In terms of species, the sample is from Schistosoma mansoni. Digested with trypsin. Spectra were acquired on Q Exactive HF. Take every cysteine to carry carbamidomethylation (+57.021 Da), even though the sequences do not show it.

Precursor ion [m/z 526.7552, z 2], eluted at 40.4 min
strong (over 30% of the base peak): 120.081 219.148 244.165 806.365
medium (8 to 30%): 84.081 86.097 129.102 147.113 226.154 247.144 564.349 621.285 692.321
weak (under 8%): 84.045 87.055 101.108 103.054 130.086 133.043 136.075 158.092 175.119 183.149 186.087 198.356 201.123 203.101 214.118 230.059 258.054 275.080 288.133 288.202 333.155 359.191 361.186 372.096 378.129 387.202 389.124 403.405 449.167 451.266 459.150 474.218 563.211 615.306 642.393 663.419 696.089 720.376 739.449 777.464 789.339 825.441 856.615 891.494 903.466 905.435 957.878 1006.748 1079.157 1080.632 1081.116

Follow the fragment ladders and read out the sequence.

The neutral mass is 1051.496 Da for the 2+ precursor at m/z 526.7552.

y ladder (C-terminus first), start = water + proton (19.018):
y1 147.113: +128.095 = K
y2 244.165: +97.052 = P
y3 359.191: +115.026 = D
y4 474.218: +115.027 = D
y5 621.285: +147.067 = F
y6 692.321: +71.036 = A
y7 806.365: +114.044 = N
y8 905.435: +99.070 = V
Mass difference, last y ion to MH+: 147.07 = F

We read the b series from the N-terminus, starting from a proton (1.007):
b2 247.144: +246.137 = a gap, perhaps F + V
b3 361.186: +114.042 = N

Assigned peptide FVNAFDDPK, theoretical mass 1051.497 Da.

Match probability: 99%
Annotation:
m/z 120.08: immonium F
m/z 244.17: y2
m/z 219.15: a2
m/z 806.37: y7
m/z 129.10: y1-H2O
m/z 226.15: y2-H2O
m/z 247.14: b2
m/z 147.11: y1
m/z 84.08: immonium K-NH3
m/z 621.29: y5
m/z 692.32: y6
m/z 789.34: y7-NH3
m/z 361.19: b3
m/z 378.13: internal-FDD
m/z 158.09: internal-NA-CO
m/z 333.16: internal-NAF
m/z 186.09: internal-NA
m/z 130.09: y1-NH3
m/z 474.22: y4
m/z 87.06: immonium N
m/z 359.19: y3
m/z 101.11: immonium K
m/z 449.17: internal-AFDD
m/z 905.44: y8
m/z 214.12: internal-VN
Likely also present: CNNVLYIR (2+), giving y1 175.12, b2 275.08, y2 288.20, b3 389.12, y3 451.27, y4 564.35, y5 663.42, y6 777.46